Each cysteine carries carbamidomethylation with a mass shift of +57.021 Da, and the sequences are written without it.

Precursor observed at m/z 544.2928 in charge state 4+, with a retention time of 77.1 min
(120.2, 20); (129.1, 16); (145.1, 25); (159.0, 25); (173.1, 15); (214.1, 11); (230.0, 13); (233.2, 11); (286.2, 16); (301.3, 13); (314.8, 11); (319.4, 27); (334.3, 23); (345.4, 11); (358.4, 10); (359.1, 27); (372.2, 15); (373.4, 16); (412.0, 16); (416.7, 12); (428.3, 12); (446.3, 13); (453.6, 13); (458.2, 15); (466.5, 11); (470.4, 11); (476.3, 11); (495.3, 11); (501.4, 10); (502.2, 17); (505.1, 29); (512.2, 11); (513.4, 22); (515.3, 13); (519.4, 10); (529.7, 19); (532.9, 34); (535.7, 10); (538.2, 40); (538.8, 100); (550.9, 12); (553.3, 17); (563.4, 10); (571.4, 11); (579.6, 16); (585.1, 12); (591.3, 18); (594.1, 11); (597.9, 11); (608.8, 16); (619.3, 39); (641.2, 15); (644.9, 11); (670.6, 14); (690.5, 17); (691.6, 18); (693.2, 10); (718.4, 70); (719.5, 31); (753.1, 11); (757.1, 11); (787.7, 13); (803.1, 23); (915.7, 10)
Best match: ATGEVLVAEKFDPVVNWATK
Conf.: 0.99
Competing matches: none in contention
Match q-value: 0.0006
Neutral mass: 2173.142 Da
Order not fixed by the main ion series: A1-T2, A8-V14, A18-K20
Ion assignments: 120.2 F immonium, 129.1 y1-H2O, 145.1 a2, 159.0 W immonium, 173.1 b2, 230.0 b3, 319.4 y3, 359.1 b4, 458.2 b5, 505.1 y4, 553.3 b6-H2O, 571.4 b6, 619.3 y5, 670.6 b7 or b13-H2O²⁺, 718.4 y6, 719.5 y6+i, 753.1 y13²⁺

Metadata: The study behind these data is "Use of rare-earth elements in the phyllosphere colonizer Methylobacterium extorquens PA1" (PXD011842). The sample under study is from Methylorubrum extorquens PA1. The sample: strain: PA1; material: bacterial cells; setting: in planta (Arabidopsis thaliana phyllosphere). Enzyme: trypsin. Data were collected with HCD fragmentation on Orbitrap Fusion. Low-resolution MS/MS; allow 0.5 m/z on fragment masses.